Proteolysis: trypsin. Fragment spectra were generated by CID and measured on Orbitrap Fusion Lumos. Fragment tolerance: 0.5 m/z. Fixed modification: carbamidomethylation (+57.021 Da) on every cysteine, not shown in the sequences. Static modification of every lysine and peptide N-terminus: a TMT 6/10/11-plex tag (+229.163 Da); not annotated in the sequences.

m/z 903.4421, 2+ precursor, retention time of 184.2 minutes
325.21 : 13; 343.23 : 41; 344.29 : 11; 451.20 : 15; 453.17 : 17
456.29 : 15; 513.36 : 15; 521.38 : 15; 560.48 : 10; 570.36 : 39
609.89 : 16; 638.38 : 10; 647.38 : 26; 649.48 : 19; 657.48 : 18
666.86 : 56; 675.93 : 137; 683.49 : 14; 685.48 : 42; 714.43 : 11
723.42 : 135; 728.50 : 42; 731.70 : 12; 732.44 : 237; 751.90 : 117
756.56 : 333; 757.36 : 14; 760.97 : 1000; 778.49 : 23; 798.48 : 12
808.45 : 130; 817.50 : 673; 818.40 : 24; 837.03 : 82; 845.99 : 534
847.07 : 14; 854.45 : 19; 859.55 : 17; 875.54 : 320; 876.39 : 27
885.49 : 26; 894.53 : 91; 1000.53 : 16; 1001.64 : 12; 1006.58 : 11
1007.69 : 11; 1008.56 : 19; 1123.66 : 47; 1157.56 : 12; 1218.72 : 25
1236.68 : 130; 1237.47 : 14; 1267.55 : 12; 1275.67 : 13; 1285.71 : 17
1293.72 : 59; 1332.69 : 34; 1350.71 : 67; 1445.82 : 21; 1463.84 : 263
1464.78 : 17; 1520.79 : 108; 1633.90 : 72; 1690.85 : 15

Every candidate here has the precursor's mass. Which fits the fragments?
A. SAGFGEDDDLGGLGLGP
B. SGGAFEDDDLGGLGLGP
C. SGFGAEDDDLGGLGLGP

Result: C, SGFGAEDDDLGGLGLGP. For the b and y ions, the match counts are 18 for A, 18 for B and 20 for C.

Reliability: very high
Explained peaks: y4 (343.23) | y6 (513.36) | y7 (570.36) | b6 (778.49) | b7-H2O (875.54) | b7-H2O 13C (876.39) | parent-H2O^2 (894.53) | b8 (1008.56) | b9 (1123.66) | b10-H2O (1218.72) | b10 (1236.68) | b11-H2O (1275.67) | b11 (1293.72) | b12-H2O (1332.69) | b12 (1350.71) | b13-H2O (1445.82) | b13 (1463.84) | b13 13C (1464.78) | b14 (1520.79) | b15 (1633.90)